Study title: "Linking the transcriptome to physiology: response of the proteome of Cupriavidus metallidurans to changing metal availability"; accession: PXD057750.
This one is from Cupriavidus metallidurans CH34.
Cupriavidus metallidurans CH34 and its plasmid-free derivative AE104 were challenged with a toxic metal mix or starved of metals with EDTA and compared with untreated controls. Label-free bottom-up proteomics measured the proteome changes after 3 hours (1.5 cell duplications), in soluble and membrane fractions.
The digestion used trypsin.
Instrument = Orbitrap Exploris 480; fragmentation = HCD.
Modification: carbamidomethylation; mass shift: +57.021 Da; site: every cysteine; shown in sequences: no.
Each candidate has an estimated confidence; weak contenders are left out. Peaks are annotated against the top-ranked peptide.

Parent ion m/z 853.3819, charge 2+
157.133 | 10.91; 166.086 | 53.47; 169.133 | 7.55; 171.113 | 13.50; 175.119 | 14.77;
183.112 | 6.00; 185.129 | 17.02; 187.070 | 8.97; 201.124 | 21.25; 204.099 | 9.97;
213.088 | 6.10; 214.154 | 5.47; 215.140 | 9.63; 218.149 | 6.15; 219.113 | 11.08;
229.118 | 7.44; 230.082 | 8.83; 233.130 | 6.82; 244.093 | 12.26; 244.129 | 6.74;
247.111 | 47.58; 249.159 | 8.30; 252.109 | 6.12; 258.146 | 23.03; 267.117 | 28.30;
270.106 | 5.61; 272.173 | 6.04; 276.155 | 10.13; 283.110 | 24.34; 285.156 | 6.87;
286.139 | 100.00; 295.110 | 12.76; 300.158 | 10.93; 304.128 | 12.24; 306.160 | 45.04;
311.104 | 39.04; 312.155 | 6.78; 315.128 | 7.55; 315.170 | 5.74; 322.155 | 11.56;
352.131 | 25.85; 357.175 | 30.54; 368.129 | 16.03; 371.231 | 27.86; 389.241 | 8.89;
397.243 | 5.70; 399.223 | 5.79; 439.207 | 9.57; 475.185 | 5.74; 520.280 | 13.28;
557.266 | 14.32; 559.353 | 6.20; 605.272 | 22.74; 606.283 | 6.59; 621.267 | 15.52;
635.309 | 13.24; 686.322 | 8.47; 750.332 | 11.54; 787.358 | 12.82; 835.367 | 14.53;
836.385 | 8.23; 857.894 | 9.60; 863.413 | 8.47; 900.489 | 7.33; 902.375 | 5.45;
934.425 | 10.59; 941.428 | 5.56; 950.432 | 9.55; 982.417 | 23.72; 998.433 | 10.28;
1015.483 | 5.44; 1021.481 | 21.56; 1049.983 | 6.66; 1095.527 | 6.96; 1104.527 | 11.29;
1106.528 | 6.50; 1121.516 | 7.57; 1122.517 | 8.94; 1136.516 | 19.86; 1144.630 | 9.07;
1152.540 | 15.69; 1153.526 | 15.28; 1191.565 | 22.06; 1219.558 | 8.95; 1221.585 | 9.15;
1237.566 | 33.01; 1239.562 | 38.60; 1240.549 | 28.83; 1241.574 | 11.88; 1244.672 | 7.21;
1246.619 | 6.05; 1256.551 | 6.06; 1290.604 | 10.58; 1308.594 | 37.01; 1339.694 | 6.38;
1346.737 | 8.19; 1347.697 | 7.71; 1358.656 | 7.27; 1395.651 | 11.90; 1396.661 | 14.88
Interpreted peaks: y1 175.12 | y2 306.16 | y5 605.27 | y7 835.37 | y8 982.42 | y9 1095.53 | y10 1152.54 | y11 1239.56 | y13 1395.65 | b2 311.10 | b3 368.13 | b2-CH4SO 247.11 | b3-CH4SO 304.13 | b12-CH4SO 1221.59 | a2 283.11 | y13 M+1 1396.66
Best candidate: M[+15.9949]YGVSGLFTEPSDMR
Probability correct: 99%
Molecular formula: C73H112N18O25S2
Error: +0.3 ppm
Intensity explained: 25%
Bond coverage: 10 of 14
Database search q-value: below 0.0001
Protein's organism: Cupriavidus metallidurans
Order taken from the database: M1-Y2, T9-E10, P11-D13
Probably mixed in: LGDIATDGTLDDMIEK, 2+, precursor 853.91. Ions: b2 171.11 | y2 276.16 | b3 286.14 | y3 389.24 | b4 399.22 | y4 520.28 | y5 635.31 | y6 750.33 | y10 1136.52 | y11 1237.57 | y12 1308.59